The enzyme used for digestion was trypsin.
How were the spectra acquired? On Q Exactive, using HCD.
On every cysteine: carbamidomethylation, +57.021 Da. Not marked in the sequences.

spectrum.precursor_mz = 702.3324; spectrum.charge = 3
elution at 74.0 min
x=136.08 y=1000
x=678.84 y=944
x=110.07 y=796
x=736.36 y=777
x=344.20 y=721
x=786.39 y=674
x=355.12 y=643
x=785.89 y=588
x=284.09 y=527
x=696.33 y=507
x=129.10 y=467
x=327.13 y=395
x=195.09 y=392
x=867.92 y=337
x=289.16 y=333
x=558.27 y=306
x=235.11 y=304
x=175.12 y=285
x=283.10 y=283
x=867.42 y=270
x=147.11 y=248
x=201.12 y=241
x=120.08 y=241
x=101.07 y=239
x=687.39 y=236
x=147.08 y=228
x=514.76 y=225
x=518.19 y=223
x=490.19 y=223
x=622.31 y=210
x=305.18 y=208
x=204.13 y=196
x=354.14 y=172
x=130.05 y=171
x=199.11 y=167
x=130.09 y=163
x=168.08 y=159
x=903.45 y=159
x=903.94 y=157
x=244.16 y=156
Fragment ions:
y1: 175.12
y2: 289.16
y5: 687.39
y5++: 344.20
y8++: 514.76
y9++: 558.27
y10++: 622.31
y11++: 678.84
y12++: 736.36
y13++: 785.89
y14++: 867.42
b2-H2O: 168.08
b3-H2O: 283.10
b3-NH3: 284.09
b4-H2O: 354.14
b4-NH3: 355.12
b5-NH3: 518.19
a1: 101.07
precursor-H2O+++: 696.33
int AY: 235.11
Y immonium: 136.08
y13++ iso1: 786.39
y14++ iso1: 867.92
Ranked matches:
1) QGDAYVDLQSPEDIRENR - 99%
Molecular formula: C87H137N27O34 | Mass error: -3.2 ppm | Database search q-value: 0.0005 | Order not shown by the fragments: Q1-A4, P11-D13, I14-E16